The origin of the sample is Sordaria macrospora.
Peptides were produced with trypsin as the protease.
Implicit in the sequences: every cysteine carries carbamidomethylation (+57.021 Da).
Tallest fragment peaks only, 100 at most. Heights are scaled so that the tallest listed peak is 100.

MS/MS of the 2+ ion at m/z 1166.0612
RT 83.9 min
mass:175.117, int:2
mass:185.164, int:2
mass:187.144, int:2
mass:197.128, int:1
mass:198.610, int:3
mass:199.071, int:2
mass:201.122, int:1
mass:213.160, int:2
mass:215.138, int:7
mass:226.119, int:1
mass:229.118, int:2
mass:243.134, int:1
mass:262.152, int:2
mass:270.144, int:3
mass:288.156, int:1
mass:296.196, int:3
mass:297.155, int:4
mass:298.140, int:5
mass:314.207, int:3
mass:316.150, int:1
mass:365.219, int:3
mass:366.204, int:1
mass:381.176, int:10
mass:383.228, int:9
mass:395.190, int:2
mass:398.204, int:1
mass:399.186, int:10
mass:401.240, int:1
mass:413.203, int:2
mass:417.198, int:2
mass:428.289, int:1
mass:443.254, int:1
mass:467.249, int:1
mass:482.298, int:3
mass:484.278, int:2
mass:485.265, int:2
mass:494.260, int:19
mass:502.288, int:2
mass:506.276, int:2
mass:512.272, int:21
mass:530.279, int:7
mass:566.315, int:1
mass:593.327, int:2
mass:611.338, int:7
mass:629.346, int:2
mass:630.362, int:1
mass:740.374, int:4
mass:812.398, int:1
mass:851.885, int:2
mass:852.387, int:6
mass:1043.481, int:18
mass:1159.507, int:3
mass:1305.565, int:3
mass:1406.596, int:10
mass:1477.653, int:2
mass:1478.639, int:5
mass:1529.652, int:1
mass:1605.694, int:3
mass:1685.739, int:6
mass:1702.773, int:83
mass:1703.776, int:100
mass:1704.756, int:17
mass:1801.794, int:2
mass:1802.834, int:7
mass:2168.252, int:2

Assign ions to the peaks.
175.12 [y1], 506.28 [y4], 740.37 [y6], 1043.48 [y9], 1305.57 [y11], 1477.65 [y13], 1605.69 [y15], 1702.77 [y16], 851.89 [y16²⁺], 316.15 [b3], 417.20 [b4], 530.28 [b5], 629.35 [b6], 852.39 [y7-NH3], 1685.74 [y16-NH3], 199.07 [b2-H2O], 298.14 [b3-H2O], 399.19 [b4-H2O], 512.27 [b5-H2O], 611.34 [b6-H2O], 288.16 [a3], 502.29 [a5], 185.16 [internal LV-CO], 187.14 [internal TL-CO], 197.13 [internal VP], 201.12 [internal VT], 213.16 [internal LV], 215.14 [internal TL], 226.12 [internal PGA], 296.20 [internal VTL-H2O], 297.16 [internal PGAA], 314.21 [internal VTL], 398.20 [internal PGAAT], 401.24 [internal SVTL], 1703.78 [y16 13C]

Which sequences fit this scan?
1) ESVTLVPGAATFDSSESFSMIR [99%]

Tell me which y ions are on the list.
y1, y4, y6, y9, y11, y13, y15 and y16.

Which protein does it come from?
Succinyl-CoA:3-ketoacid-coenzyme A transferase (SMACR_03604, A0A8S9A2P8), residues 410 to 431.